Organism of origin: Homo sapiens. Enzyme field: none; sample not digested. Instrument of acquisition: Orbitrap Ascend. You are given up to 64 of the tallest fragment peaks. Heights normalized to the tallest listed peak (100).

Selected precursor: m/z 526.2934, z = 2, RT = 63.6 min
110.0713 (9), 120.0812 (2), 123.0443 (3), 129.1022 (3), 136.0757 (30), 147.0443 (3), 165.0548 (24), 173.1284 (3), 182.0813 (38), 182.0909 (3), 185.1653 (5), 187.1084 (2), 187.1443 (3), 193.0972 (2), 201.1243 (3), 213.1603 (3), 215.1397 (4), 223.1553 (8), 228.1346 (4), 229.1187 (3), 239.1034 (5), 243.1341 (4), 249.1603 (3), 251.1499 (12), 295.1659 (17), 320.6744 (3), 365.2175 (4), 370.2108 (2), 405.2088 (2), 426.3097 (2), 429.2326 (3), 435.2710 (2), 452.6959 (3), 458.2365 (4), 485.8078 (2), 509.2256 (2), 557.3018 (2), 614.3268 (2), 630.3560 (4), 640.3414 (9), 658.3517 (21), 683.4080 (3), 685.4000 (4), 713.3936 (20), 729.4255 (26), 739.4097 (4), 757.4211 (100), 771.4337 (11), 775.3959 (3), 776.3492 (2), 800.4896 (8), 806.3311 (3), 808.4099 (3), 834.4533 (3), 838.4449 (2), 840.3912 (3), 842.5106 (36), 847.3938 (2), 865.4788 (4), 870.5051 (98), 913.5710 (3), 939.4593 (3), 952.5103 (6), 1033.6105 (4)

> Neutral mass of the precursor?
First m/z − 1.00728, then × 2: 1050.572 Da.

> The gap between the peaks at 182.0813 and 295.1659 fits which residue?
A gap of 113.0846 fits leucine or isoleucine (L/I), residue mass 113.0841.

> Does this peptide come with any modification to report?
No reportable modification.

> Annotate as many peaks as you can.
182.0813 (y1 +Y); 295.1659 (y2 +L); 865.4788 (y7); 952.5103 (y8 +S); 187.1084 (b2 +VS); 458.2365 (b4 +DR); 557.3018 (b5 +V); 658.3517 (b6 +T); 757.4211 (b7 +V); 870.5051 (b8 +L); 640.3414 (b6-H2O); 320.6744 (b6-H2O^2+); 739.4097 (b7-H2O); 370.2108 (b7-H2O^2+); 630.3560 (a6); 729.4255 (a7); 842.5106 (a8); 173.1284 (int. VT-CO); 185.1653 (int. VL-CO); 201.1243 (int. VT); 213.1603 (int. VL); 136.0757 (immonium Y)

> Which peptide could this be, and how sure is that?
VSDRVTVLY [confident]